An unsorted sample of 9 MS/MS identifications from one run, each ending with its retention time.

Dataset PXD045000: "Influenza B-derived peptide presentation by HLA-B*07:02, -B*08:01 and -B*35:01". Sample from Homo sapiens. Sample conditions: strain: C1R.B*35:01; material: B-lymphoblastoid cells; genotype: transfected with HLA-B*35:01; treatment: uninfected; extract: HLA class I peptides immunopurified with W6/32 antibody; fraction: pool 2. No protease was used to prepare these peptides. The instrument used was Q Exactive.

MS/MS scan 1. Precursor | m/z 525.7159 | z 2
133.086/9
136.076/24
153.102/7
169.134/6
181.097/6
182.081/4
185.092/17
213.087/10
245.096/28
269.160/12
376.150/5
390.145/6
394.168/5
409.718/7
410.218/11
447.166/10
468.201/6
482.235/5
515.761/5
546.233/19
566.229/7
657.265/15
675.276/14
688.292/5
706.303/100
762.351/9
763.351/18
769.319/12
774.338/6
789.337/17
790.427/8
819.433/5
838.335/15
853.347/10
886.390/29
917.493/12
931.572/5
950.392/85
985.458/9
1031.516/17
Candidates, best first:
  DPYEVGHSM[+15.9949] [99%]
Peaks accounted for: 136.076 -> Y immonium, 185.092 -> a2, 213.087 -> b2, 376.150 -> b3, 390.145 -> y3, 447.166 -> y4, 468.201 -> y8²⁺, 482.235 -> y5-CH4SO, 546.233 -> y5, 657.265 -> y6-H2O, 675.276 -> y6, 774.338 -> y7-CH4SO, 838.335 -> y7
tR = 27.1 min

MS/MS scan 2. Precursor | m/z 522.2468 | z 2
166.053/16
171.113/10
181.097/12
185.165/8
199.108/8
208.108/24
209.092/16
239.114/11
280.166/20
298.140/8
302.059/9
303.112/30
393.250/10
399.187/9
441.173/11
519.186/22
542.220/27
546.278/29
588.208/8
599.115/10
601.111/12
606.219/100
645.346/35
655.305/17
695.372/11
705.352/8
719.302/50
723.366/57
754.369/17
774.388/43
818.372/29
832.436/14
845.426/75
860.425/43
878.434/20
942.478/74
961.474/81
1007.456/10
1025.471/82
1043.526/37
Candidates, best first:
  QPVLSSEHM[+15.9949] [99%]
Peaks accounted for: 166.053 -> y1, 208.108 -> b2-H2O, 209.092 -> b2-NH3, 239.114 -> y2-CH4SO, 303.112 -> y2, 441.173 -> int(SSEH), 519.186 -> y4, 542.220 -> y5-CH4SO, 588.208 -> y5-H2O, 606.219 -> y5, 655.305 -> y6-CH4SO, 719.302 -> y6, 723.366 -> b7-H2O, 754.369 -> y7-CH4SO, 818.372 -> y7, 860.425 -> b8-H2O, 878.434 -> b8
Likely interfering peptide: TPAEVSHRF (2+), giving 199.108 -> b2, 399.187 -> b4, 546.278 -> y4, 645.346 -> y5, 774.388 -> y6, 845.426 -> y7, 942.478 -> y8
tR = 24.5 min

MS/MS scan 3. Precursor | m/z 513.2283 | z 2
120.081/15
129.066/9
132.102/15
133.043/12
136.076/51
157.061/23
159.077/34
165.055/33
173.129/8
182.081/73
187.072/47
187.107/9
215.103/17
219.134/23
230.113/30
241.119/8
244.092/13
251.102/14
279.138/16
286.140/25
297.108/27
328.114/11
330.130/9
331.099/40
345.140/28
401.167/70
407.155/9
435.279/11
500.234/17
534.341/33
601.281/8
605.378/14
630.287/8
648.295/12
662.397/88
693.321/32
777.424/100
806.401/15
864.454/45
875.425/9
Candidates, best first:
  DAVDVTQDY [99%]
Peaks accounted for: 136.076 -> Y immonium, 159.077 -> a2, 182.081 -> y1, 187.072 -> b2, 286.140 -> b3, 297.108 -> y2, 345.140 -> int(TQD), 401.167 -> b4, 407.155 -> y3-H2O, 500.234 -> b5, 601.281 -> b6
tR = 49.6 min

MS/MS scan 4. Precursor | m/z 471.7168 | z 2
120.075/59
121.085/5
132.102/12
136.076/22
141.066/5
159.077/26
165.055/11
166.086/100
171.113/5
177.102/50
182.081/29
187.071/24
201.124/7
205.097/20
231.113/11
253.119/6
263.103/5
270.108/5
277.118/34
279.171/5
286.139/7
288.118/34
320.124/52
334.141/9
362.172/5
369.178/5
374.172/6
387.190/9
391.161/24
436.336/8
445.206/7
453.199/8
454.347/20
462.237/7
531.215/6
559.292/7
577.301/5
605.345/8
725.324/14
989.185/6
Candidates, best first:
  GFDAVTGEF [99%]
Peaks accounted for: 141.066 -> int(TG-H2O), 159.077 -> int(TG), 166.086 -> y1, 171.113 -> int(AV), 177.102 -> a2, 187.071 -> int(DA), 201.124 -> int(VT), 205.097 -> b2, 263.103 -> int(FD), 270.108 -> int(TGE-H2O), 277.118 -> y2-H2O, 286.139 -> int(DAV), 288.118 -> int(TGE), 320.124 -> b3, 334.141 -> y3-H2O, 387.190 -> int(DAVT), 391.161 -> b4, 453.199 -> y4
tR = 63.5 min

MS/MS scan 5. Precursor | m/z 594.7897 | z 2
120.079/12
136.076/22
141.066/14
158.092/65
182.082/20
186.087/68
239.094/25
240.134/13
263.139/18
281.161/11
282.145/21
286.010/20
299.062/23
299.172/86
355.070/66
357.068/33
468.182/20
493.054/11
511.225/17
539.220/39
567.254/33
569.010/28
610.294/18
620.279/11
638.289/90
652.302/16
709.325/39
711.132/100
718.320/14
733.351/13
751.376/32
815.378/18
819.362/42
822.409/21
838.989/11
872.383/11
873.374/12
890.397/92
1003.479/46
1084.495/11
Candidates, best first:
  NALATDNHVAY [99%]
Peaks accounted for: 136.076 -> Y immonium, 158.092 -> a2, 182.082 -> y1, 186.087 -> b2, 281.161 -> b3-H2O, 282.145 -> b3-NH3, 299.172 -> b3, 468.182 -> int(TDNH), 718.320 -> y6, 819.362 -> y7, 872.383 -> y8-H2O, 873.374 -> y8-NH3, 890.397 -> y8, 1003.479 -> y9
tR = 33.8 min

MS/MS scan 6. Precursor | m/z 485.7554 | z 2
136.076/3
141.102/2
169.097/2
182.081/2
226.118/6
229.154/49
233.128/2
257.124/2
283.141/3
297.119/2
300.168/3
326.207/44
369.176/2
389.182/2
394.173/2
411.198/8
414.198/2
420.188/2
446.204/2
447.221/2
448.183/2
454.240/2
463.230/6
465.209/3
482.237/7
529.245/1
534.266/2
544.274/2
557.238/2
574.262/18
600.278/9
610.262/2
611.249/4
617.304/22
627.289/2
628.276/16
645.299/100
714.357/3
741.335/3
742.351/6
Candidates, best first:
  YPQGQAPPL [99%]
Peaks accounted for: 136.076 -> Y immonium, 141.102 -> int(AP-CO), 169.097 -> int(AP), 226.118 -> int(PQ), 229.154 -> y2, 233.128 -> a2, 257.124 -> int(GQA), 283.141 -> int(PQG), 326.207 -> y3, 389.182 -> b3, 411.198 -> int(PQGQ), 446.204 -> b4, 482.237 -> int(PQGQA), 557.238 -> b5-NH3, 574.262 -> b5, 617.304 -> a6, 627.289 -> b6-H2O, 628.276 -> b6-NH3, 645.299 -> b6, 714.357 -> a7, 742.351 -> b7
tR = 43.7 min

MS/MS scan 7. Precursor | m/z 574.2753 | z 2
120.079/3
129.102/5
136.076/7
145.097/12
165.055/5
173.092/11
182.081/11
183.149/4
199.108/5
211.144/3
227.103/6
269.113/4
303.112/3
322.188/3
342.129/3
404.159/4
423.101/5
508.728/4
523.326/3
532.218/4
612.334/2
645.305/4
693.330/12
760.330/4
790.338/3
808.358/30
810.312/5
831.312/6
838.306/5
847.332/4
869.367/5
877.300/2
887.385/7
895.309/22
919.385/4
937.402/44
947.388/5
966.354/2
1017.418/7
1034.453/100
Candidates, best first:
  LPEDNQERF [99%]
Peaks accounted for: 120.079 -> F immonium, 183.149 -> a2, 199.108 -> int(PE-CO), 211.144 -> b2, 227.103 -> int(PE), 322.188 -> y2, 342.129 -> int(PED), 508.728 -> y8-H2O²⁺, 693.330 -> y5, 808.358 -> y6, 919.385 -> y7-H2O, 937.402 -> y7, 1017.418 -> y8-NH3, 1034.453 -> y8
tR = 33.3 min

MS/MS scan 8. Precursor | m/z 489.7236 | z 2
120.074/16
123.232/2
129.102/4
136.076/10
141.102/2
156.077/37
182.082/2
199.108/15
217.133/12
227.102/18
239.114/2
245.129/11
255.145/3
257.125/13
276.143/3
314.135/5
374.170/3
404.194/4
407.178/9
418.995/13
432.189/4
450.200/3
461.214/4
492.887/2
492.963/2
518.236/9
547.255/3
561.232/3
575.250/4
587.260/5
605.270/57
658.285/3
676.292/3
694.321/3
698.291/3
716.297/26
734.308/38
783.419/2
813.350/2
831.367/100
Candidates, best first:
  FPESGGFTH [99%]
Peaks accounted for: 156.077 -> y1, 199.108 -> int(PE-CO), 217.133 -> a2, 227.102 -> int(PE), 239.114 -> y2-H2O, 245.129 -> b2, 257.125 -> y2, 314.135 -> int(PES), 374.170 -> b3, 404.194 -> y3, 407.178 -> y8-H2O²⁺, 461.214 -> y4, 518.236 -> y5, 547.255 -> a6, 575.250 -> b6, 587.260 -> y6-H2O, 605.270 -> y6, 716.297 -> y7-H2O, 734.308 -> y7, 813.350 -> y8-H2O, 831.367 -> y8
tR = 36.2 min

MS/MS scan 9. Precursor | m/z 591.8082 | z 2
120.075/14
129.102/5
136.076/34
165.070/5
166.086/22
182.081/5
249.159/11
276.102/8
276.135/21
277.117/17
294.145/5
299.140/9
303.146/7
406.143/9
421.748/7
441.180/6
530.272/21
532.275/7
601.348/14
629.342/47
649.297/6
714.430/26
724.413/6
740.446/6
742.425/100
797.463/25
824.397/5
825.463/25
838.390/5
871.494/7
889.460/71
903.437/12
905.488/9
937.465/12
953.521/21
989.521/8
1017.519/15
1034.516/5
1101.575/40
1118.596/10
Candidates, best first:
  RPFEVLM[+15.9949]QF [99%]
Peaks accounted for: 166.086 -> y1, 276.102 -> int(M[+15.9949]Q), 276.135 -> y2-H2O, 277.117 -> y2-NH3, 294.145 -> y2, 441.180 -> y3, 530.272 -> b4, 601.348 -> a5, 629.342 -> b5, 714.430 -> a6, 724.413 -> b6-H2O, 742.425 -> b6, 825.463 -> b7-CH4SO, 889.460 -> b7, 953.521 -> b8-CH4SO, 989.521 -> a8, 1017.519 -> b8
tR = 58.3 min